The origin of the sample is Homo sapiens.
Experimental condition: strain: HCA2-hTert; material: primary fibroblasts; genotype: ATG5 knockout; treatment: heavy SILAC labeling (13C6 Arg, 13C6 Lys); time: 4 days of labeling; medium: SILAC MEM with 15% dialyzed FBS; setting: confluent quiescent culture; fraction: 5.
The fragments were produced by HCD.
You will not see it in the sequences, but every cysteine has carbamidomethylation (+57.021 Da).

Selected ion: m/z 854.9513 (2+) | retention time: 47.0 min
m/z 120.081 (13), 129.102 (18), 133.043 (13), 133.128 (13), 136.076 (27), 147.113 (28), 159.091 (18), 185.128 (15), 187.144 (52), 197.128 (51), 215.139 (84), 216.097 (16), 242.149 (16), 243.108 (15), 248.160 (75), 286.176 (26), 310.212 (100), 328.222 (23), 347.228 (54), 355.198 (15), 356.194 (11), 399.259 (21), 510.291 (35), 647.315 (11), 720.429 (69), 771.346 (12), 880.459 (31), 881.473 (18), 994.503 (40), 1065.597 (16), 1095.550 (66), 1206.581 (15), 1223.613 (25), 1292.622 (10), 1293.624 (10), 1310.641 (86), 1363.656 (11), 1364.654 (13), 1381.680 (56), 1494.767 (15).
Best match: ITIASQTNCPLYVTK
Conf.: near certain, 99%
Other possibilities: none in contention
Theoretical neutral mass: 1707.8866 Da; Explained intensity: 88%; Protein match: Dihydropyrimidinase-related protein 3 (DPYSL3, Q14195); Protein positions: 240-254; Species: Homo sapiens; Order not fixed by the main ion series: I1-T2, P10-L11
Matched peaks: 129.10 is y1-H2O | 133.04 is immonium C(cam) | 136.08 is immonium Y | 147.11 is y1 | 185.13 is int. IA | 187.14 is a2 | 197.13 is b2-H2O | 215.14 is b2 | 216.10 is int. SQ | 248.16 is y2 | 286.18 is int. TIA | 310.21 is b3-H2O | 328.22 is b3 | 347.23 is y3 | 399.26 is b4 | 510.29 is y4 | 647.32 is y11-NH3++ | 720.43 is y6 | 880.46 is y7 | 994.50 is y8 | 1095.55 is y9 | 1206.58 is y10-NH3 | 1223.61 is y10 | 1292.62 is y11-H2O | 1293.62 is y11-NH3 | 1310.64 is y11 | 1363.66 is y12-H2O | 1364.65 is y12-NH3 | 1381.68 is y12 | 1494.77 is y13